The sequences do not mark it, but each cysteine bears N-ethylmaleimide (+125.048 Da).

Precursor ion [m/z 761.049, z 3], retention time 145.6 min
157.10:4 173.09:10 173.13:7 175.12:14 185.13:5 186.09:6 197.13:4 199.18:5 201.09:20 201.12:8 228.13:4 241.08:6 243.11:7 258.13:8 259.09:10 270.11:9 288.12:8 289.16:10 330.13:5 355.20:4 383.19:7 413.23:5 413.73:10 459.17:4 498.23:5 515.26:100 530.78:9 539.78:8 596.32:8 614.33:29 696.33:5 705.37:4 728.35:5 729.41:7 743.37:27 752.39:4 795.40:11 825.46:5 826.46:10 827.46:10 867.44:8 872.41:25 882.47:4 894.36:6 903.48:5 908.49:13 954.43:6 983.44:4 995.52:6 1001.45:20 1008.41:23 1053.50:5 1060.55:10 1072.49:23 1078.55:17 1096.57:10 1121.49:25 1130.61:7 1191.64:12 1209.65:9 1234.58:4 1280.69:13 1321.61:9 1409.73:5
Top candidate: VGEATTHVLSTIAEEEVPENR (0.99)
Modifications: none
Protein's organism: Drosophila melanogaster
Observed mass: 2280.125 Da
Peak identities:
157.10 4 b2
173.09 10 internal AT
173.13 7 internal LS-CO
175.12 14 y1
185.13 5 internal IA
186.09 6 none
197.13 4 internal VP
199.18 5 none
201.09 20 internal EA
201.12 8 internal LS
228.13 4 none
241.08 6 internal EE-H2O
243.11 7 none
258.13 8 y4++
259.09 10 internal EE
270.11 9 none
288.12 8 none
289.16 10 y2
330.13 5 internal AEE
355.20 4 none
383.19 7 none
413.23 5 none
413.73 10 none
459.17 4 internal AEEE
498.23 5 y4-NH3
515.26 100 y4
530.78 9 none
539.78 8 b11-H2O++
596.32 8 y5-H2O
614.33 29 y5
696.33 5 b7
705.37 4 b14++
728.35 5 none
729.41 7 none
743.37 27 y6
752.39 4 none
795.40 11 b8
825.46 5 none
826.46 10 none
827.46 10 none
867.44 8 none
872.41 25 y7
882.47 4 none
894.36 6 none
903.48 5 none
908.49 13 b9
954.43 6 none
983.44 4 y8-H2O
995.52 6 b10
1001.45 20 y8
1008.41 23 none
1053.50 5 none
1060.55 10 none
1072.49 23 y9
1078.55 17 b11-H2O
1096.57 10 b11
1121.49 25 none
1130.61 7 none
1191.64 12 b12-H2O
1209.65 9 b12
1234.58 4 none
1280.69 13 b13
1321.61 9 none
1409.73 5 b14

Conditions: The origin of the sample is Drosophila melanogaster. Experimental condition: strain: S2R+; material: cells; genotype: control knockdown (lacZ dsRNA). Protease: trypsin. The instrument in this experiment was Q Exactive Plus; ions were fragmented by HCD.